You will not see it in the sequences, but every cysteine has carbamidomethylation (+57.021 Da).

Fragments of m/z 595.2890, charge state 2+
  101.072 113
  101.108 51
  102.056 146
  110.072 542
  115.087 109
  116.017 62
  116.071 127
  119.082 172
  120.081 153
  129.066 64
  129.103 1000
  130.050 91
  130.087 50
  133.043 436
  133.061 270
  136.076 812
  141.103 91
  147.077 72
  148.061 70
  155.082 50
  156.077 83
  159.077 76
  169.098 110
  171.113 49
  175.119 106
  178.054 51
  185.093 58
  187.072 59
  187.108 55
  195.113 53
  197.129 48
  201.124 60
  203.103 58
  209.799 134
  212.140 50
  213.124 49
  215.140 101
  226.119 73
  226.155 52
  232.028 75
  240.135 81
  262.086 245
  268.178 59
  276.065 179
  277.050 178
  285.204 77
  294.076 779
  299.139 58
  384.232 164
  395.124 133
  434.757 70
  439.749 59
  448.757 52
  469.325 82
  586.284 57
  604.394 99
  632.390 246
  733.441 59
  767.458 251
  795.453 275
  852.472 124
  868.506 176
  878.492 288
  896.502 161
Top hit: KRIAYYTCD
Confidence: 99%
Also possible: none found
Formula: C52H80N14O16S
Precursor mass error: +3.1 ppm
Share of listed intensity explained: 43%
Backbone bonds with an ion: 5 of 8
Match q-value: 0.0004
Residues whose order the peaks leave open: K1-R2, I3-A4, C8-D9
Interpreted peaks:
  101.072 113 ?
  101.108 51 a1
  102.056 146 ?
  110.072 542 ?
  115.087 109 ?
  116.017 62 ?
  116.071 127 ?
  119.082 172 ?
  120.081 153 ?
  129.066 64 ?
  129.103 1000 ?
  130.050 91 ?
  130.087 50 ?
  133.043 436 imm C(cam)
  133.061 270 ?
  136.076 812 imm Y
  141.103 91 ?
  147.077 72 ?
  148.061 70 ?
  155.082 50 ?
  156.077 83 ?
  159.077 76 ?
  169.098 110 ?
  171.113 49 ?
  175.119 106 ?
  178.054 51 ?
  185.093 58 ?
  187.072 59 ?
  187.108 55 ?
  195.113 53 ?
  197.129 48 ?
  201.124 60 ?
  203.103 58 ?
  209.799 134 ?
  212.140 50 ?
  213.124 49 ?
  215.140 101 ?
  226.119 73 ?
  226.155 52 ?
  232.028 75 ?
  240.135 81 ?
  262.086 245 ?
  268.178 59 b2-NH3
  276.065 179 y2-H2O
  277.050 178 ?
  285.204 77 b2
  294.076 779 y2
  299.139 58 ?
  384.232 164 ?
  395.124 133 y3
  434.757 70 ?
  439.749 59 b7-H2O(2+)
  448.757 52 b7(2+)
  469.325 82 b4
  586.284 57 parent-H2O(2+)
  604.394 99 a5
  632.390 246 b5
  733.441 59 ?
  767.458 251 a6
  795.453 275 b6
  852.472 124 ?
  868.506 176 a7
  878.492 288 b7-H2O
  896.502 161 b7

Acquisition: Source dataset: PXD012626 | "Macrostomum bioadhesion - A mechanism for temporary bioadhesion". Taxonomy: Macrostomum lignano. Conditions of this sample: strain: DV1; material: tail tissue; extract: deglycosylated. Proteolytic enzyme: Lys-N. The spectra come from Q Exactive, and fragmentation was by HCD.